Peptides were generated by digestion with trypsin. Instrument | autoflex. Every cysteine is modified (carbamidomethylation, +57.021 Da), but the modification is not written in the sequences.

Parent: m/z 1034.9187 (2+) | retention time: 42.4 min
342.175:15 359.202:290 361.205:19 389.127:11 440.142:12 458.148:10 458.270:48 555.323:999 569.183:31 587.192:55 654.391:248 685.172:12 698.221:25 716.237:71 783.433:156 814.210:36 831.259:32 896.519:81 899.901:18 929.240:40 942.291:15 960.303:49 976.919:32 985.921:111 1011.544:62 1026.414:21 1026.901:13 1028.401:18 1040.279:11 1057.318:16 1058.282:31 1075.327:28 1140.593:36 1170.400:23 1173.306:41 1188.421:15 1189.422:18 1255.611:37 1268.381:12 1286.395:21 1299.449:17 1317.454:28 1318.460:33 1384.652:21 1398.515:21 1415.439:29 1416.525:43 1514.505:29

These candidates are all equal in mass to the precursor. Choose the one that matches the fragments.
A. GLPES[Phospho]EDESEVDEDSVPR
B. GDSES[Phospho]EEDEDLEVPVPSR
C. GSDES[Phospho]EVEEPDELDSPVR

Option B: GDSES[Phospho]EEDEDLEVPVPSR. The number of matched b and y ions is 1 for A, 19 for B and 4 for C.

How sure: strong
Next best: GDS[Phospho]ESEEDEDLEVPVPSR [very weak]
Fragment matches, assuming the first: 555.323 -> y5, 359.202 -> y3, 654.391 -> y6, 783.433 -> y7, 985.921 -> prec-H3PO4^2+, 896.519 -> y8, 716.237 -> b7-H3PO4, 1011.544 -> y9, 587.192 -> b6-H3PO4, 960.303 -> b9-H3PO4, 458.270 -> y4, 1416.525 -> b13-H3PO4, 1173.306 -> b10, 929.240 -> b8, 1255.611 -> y11, 1140.593 -> y10, 814.210 -> b7, 1318.460 -> b12-H3PO4 iso1, 831.259 -> b8-H3PO4, 1058.282 -> b9, 1415.439 -> b12, 1514.505 -> b13, 1075.327 -> b10-H3PO4, 1317.454 -> b12-H3PO4, 1286.395 -> b11, 1384.652 -> y12, 1189.422 -> b11-H3PO4 iso1, 899.901 -> y16-H3PO4^2+, 342.175 -> y3-NH3, 1188.421 -> b11-H3PO4, 685.172 -> b6, 1268.381 -> b11-H2O, 389.127 -> b4, 1040.279 -> b9-H2O, 458.148 -> b5-H3PO4